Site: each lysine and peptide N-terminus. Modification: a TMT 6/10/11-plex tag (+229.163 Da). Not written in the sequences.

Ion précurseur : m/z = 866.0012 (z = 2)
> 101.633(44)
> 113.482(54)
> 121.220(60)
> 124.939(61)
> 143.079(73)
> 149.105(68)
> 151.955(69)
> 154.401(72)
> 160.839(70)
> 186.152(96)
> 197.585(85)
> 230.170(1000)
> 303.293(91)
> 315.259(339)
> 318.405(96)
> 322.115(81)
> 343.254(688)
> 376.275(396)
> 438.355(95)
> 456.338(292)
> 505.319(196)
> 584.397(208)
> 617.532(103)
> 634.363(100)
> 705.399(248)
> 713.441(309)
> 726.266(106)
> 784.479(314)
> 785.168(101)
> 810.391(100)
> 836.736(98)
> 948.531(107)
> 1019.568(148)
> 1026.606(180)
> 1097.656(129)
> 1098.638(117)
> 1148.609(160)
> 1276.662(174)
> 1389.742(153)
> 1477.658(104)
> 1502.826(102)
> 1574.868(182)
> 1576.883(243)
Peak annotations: 376.275 -> y1 +K, 505.319 -> y2 +E, 634.363 -> y3 +E, 705.399 -> y4 +A, 343.254 -> b1 +L, 456.338 -> b2 +L, 584.397 -> b3 +Q, 713.441 -> b4 +E, 784.479 -> b5 +A, 1026.606 -> b7 +LE, 315.259 -> a1, 230.170 -> tag ion
Peptide: LLQEALEAEEK (99%)
Modifications: only the fixed ones; Molecular formula: C71[13C]8H133N15[15N]2O25; Monoisotopic mass: 1729.9868 Da; Intensity explained: 57%; Neutral mass: 1729.988 Da

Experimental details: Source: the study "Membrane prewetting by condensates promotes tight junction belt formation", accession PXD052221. The sample comes from Canis lupus familiaris. APEX2 biotin-phenol labelling, SP3 digestion with trypsin, TMT10plex labelling, high-pH fractionation into 6 fractions, nanoLC on Orbitrap Fusion Lumos, data-dependent acquisition. The sample: strain: MDCK-II. Enzyme used for proteolysis: trypsin. Recorded on Orbitrap Fusion Lumos.